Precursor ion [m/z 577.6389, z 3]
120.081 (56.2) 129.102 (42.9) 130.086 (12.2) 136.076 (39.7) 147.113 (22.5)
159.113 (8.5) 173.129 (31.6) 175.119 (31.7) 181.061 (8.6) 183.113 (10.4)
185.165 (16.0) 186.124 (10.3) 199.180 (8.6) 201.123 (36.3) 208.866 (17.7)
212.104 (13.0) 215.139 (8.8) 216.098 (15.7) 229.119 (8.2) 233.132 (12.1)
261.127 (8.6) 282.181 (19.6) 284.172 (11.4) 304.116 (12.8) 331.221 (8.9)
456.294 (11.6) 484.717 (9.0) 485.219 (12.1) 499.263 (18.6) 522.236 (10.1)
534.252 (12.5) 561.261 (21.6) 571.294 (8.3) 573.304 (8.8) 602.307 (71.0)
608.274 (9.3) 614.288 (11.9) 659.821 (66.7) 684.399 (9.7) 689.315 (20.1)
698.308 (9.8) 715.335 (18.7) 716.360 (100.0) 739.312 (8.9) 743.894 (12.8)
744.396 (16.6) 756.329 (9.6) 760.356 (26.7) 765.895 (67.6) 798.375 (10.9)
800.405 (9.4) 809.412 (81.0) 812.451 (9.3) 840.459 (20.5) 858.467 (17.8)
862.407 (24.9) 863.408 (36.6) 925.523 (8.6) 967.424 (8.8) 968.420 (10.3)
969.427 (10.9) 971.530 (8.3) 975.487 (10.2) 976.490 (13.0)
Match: ISVLDSSLAQAEGERR
Match confidence: 90%
Also possible: none
Modified residues: none | Molecular formula: C71H123N23O27 | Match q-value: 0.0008 | Order taken from the database: S6-E14
Annotation: 173.13 = a2, 175.12 = y1, 183.11 = b2-H2O, 201.12 = b2, 229.12 = int. LD, 282.18 = b3-H2O, 331.22 = y2, 602.31 = y11^2+, 659.82 = y12^2+, 716.36 = y13^2+, 765.90 = y14^2+, 800.41 = y15-H2O^2+, 809.41 = y15^2+

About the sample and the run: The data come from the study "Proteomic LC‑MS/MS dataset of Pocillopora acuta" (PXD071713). Organism of origin: Pocillopora acuta. The study asks which coral proteins change at the onset of metamorphosis, from swimming planula to the metamorphosis-committed settler (stage 4). Pools of larvae from distinct brooding Pocillopora acuta parent colonies were sampled at both stages to consider maternal carry-over effects. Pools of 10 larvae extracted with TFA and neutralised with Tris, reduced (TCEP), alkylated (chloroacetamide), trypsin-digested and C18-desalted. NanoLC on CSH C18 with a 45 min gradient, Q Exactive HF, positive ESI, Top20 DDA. Sample details: material: whole larvae (pool of 10); time: planula larva. Protein cleavage by trypsin. Instrument: Q Exactive HF (fragmentation by HCD).